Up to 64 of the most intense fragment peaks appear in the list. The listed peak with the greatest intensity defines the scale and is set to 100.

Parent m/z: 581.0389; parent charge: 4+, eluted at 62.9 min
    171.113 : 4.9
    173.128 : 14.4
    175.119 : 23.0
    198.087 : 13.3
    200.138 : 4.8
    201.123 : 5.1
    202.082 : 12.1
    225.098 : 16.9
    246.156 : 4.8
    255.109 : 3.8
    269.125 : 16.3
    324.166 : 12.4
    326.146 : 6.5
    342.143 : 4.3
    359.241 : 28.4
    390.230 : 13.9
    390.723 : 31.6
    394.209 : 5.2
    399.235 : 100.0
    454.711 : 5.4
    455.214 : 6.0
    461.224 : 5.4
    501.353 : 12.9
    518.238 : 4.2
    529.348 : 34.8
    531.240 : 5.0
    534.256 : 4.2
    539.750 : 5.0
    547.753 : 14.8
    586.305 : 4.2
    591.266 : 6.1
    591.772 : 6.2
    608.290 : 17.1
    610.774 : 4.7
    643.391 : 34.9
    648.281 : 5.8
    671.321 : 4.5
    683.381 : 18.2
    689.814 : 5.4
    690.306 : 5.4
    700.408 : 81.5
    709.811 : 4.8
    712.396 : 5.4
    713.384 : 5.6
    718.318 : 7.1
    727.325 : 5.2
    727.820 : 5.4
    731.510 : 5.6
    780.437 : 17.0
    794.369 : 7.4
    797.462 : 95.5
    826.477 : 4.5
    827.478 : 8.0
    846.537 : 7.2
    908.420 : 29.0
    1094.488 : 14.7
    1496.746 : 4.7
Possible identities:
1. SHVHFWNWSGGTGAPGNGLLAR | confident
Error: +0.7 ppm | Intensity explained: 82% | Bond coverage: 17 of 21 | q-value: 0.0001 | Species: Mus musculus | Measured neutral mass: 2320.126 Da | Order taken from the database: S1-H2, T12-G13, G18-L19
Fragment matches:
    171.113 : 4.9 int(GL)
    173.128 : 14.4 n/a
    175.119 : 23.0 y(1)
    198.087 : 13.3 n/a
    200.138 : 4.8 n/a
    201.123 : 5.1 n/a
    202.082 : 12.1 int(SGG)
    225.098 : 16.9 b(2)
    246.156 : 4.8 y(2)
    255.109 : 3.8 n/a
    269.125 : 16.3 int(PGN)
    324.166 : 12.4 b(3)
    326.146 : 6.5 int(PGNG)
    342.143 : 4.3 n/a
    359.241 : 28.4 y(3)
    390.230 : 13.9 n/a
    390.723 : 31.6 y(8)-NH3^2
    394.209 : 5.2 n/a
    399.235 : 100.0 y(8)^2
    454.711 : 5.4 b(7)^2
    455.214 : 6.0 b(7)^2 13C
    461.224 : 5.4 b(4)
    501.353 : 12.9 n/a
    518.238 : 4.2 n/a
    529.348 : 34.8 y(5)
    531.240 : 5.0 n/a
    534.256 : 4.2 n/a
    539.750 : 5.0 n/a
    547.753 : 14.8 b(8)^2
    586.305 : 4.2 n/a
    591.266 : 6.1 b(9)^2
    591.772 : 6.2 b(9)^2 13C
    608.290 : 17.1 b(5)
    610.774 : 4.7 b(10)-H2O^2
    643.391 : 34.9 y(6)
    648.281 : 5.8 b(11)^2
    671.321 : 4.5 n/a
    683.381 : 18.2 y(7)-NH3
    689.814 : 5.4 b(12)-H2O^2
    690.306 : 5.4 b(12)-NH3^2
    700.408 : 81.5 y(7)
    709.811 : 4.8 n/a
    712.396 : 5.4 n/a
    713.384 : 5.6 n/a
    718.318 : 7.1 b(13)-H2O^2
    727.325 : 5.2 b(13)^2
    727.820 : 5.4 b(13)^2 13C
    731.510 : 5.6 n/a
    780.437 : 17.0 y(8)-NH3
    794.369 : 7.4 b(6)
    797.462 : 95.5 y(8)
    826.477 : 4.5 n/a
    827.478 : 8.0 n/a
    846.537 : 7.2 n/a
    908.420 : 29.0 b(7)
    1094.488 : 14.7 b(8)
    1496.746 : 4.7 n/a

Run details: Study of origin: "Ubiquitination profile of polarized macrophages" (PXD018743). This one is from Mus musculus. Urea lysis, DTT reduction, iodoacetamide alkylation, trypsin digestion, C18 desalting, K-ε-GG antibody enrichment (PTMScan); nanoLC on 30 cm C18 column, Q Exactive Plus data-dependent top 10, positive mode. Sample conditions: material: macrophages; treatment: interleukin-4; extract: K-ε-GG ubiquitin remnant peptide enrichment. Proteolysis: trypsin. Peptides were fragmented with HCD.